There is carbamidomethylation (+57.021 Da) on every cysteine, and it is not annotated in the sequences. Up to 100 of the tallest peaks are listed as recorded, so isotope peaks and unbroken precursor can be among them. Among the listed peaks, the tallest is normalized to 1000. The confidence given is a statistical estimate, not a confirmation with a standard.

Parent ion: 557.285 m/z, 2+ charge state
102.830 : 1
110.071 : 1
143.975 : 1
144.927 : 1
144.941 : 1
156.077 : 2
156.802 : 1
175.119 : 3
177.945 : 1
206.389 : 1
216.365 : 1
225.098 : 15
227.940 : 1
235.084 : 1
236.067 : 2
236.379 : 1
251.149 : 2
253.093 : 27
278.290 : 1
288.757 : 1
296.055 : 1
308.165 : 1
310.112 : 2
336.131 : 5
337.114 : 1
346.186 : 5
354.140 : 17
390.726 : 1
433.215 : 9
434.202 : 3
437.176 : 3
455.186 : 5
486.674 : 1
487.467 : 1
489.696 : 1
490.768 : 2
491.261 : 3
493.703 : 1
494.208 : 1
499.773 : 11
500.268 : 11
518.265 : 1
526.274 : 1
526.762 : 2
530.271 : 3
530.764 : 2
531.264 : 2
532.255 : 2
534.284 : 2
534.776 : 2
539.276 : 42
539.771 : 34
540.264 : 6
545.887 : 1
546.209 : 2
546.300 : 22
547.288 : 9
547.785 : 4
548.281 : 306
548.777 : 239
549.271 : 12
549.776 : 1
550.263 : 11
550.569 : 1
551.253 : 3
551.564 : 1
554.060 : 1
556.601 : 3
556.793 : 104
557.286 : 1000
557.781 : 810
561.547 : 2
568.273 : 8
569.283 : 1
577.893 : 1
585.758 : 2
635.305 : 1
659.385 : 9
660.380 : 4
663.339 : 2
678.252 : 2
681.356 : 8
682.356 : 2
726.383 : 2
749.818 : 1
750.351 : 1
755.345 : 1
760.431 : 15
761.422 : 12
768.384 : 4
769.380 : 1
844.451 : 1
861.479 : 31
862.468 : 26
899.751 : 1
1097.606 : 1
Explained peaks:
110.071 → immonium H
175.119 → y1
225.098 → a2
235.084 → b2-H2O
253.093 → b2
336.131 → b3-H2O
346.186 → y3
354.140 → b3
433.215 → y4
437.176 → b4-H2O
455.186 → b4
490.768 → y9-H2O++
491.261 → y9-NH3++
499.773 → y9++
546.300 → y5
548.281 → precursor-H2O++
550.263 → b5-H2O
557.286 → precursor++
568.273 → b5
659.385 → y6
663.339 → b6-H2O
681.356 → b6
682.356 → b6 13C
760.431 → y7
768.384 → b7
769.380 → b7 13C
844.451 → y8-NH3
861.479 → y8
Peptide call: DHTTILSGNR
Estimated confidence: almost certain
Formula: C45H76N16O17; Theoretical neutral mass: 1112.5574 Da; Share of listed intensity explained: 52%; Bonds covered: 8 of 9

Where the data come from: Sample conditions: run type: standard. Fragmentation was carried out by HCD. These are synthetic peptides, not a digest.